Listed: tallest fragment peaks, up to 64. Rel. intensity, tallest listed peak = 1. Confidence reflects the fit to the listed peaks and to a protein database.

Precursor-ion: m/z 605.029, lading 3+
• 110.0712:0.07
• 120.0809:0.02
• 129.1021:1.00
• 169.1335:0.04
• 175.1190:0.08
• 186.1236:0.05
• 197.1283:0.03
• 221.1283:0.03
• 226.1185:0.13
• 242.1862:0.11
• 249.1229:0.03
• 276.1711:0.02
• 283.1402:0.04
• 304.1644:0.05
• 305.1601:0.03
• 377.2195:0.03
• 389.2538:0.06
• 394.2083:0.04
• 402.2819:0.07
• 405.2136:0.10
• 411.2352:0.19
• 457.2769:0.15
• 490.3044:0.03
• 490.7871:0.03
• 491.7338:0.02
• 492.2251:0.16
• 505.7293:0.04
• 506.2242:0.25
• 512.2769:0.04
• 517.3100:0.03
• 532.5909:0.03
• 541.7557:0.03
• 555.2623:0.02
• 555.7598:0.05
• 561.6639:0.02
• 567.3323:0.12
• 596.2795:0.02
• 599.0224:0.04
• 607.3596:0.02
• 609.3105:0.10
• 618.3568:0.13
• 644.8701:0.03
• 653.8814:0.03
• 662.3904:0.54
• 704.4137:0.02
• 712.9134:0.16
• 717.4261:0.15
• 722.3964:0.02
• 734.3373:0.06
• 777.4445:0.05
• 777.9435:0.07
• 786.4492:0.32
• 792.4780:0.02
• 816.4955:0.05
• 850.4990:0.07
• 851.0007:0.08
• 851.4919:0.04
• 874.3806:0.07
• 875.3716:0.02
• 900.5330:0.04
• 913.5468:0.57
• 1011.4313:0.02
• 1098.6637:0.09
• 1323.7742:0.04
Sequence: IKFTPQGKPVVTDVKR 99%
Cleavages seen: 12 of 15 | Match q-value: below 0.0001 | From protein: Small ribosomal subunit protein uS8 (rpsH, B2UQM4) | Location: 65-80 | Organism: Akkermansia muciniphila | Observed mass: 1812.065 Da | Order taken from the database: P5-Q6, G7-K8, V14-K15
Fragment matches:
• 110.0712:0.07 <?>
• 120.0809:0.02 <F immonium>
• 129.1021:1.00 <?>
• 169.1335:0.04 <internal-PV-CO>
• 175.1190:0.08 <y1>
• 186.1236:0.05 <b3-H2O 2+>
• 197.1283:0.03 <internal-PV>
• 221.1283:0.03 <internal-FT-CO>
• 226.1185:0.13 <internal-PQ>
• 242.1862:0.11 <b2>
• 249.1229:0.03 <internal-FT>
• 276.1711:0.02 <internal-KF>
• 283.1402:0.04 <internal-PQG>
• 304.1644:0.05 <?>
• 305.1601:0.03 <?>
• 377.2195:0.03 <internal-KFT>
• 389.2538:0.06 <b3>
• 394.2083:0.04 <?>
• 402.2819:0.07 <y3>
• 405.2136:0.10 <?>
• 411.2352:0.19 <internal-PQGK>
• 457.2769:0.15 <y8 2+>
• 490.3044:0.03 <b4>
• 490.7871:0.03 <b9-NH3 2+>
• 491.7338:0.02 <?>
• 492.2251:0.16 <?>
• 505.7293:0.04 <?>
• 506.2242:0.25 <?>
• 512.2769:0.04 <?>
• 517.3100:0.03 <y4>
• 532.5909:0.03 <?>
• 541.7557:0.03 <?>
• 555.2623:0.02 <?>
• 555.7598:0.05 <?>
• 561.6639:0.02 <?>
• 567.3323:0.12 <y15 3+>
• 596.2795:0.02 <?>
• 599.0224:0.04 <prec-H2O 3+>
• 607.3596:0.02 <internal-PQGKPV>
• 609.3105:0.10 <?>
• 618.3568:0.13 <y5>
• 644.8701:0.03 <?>
• 653.8814:0.03 <y12-NH3 2+>
• 662.3904:0.54 <y12 2+>
• 704.4137:0.02 <?>
• 712.9134:0.16 <y13 2+>
• 717.4261:0.15 <y6>
• 722.3964:0.02 <?>
• 734.3373:0.06 <?>
• 777.4445:0.05 <y14-H2O 2+>
• 777.9435:0.07 <y14-H2O 2+ isotope>
• 786.4492:0.32 <y14 2+>
• 792.4780:0.02 <?>
• 816.4955:0.05 <y7>
• 850.4990:0.07 <y15 2+>
• 851.0007:0.08 <y15 2+ isotope>
• 851.4919:0.04 <?>
• 874.3806:0.07 <?>
• 875.3716:0.02 <?>
• 900.5330:0.04 <b8>
• 913.5468:0.57 <y8>
• 1011.4313:0.02 <?>
• 1098.6637:0.09 <y10>
• 1323.7742:0.04 <y12>

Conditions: The sample derives from Akkermansia muciniphila ATCC BAA-835. Experimental condition: strain: MucT (ATCC BAA-835); material: cells; medium: basal medium; treatment: vehicle control; time: 21 h. Enzyme: trypsin. Mass spectrometer: Orbitrap Exploris 480. Fragmentation method: HCD.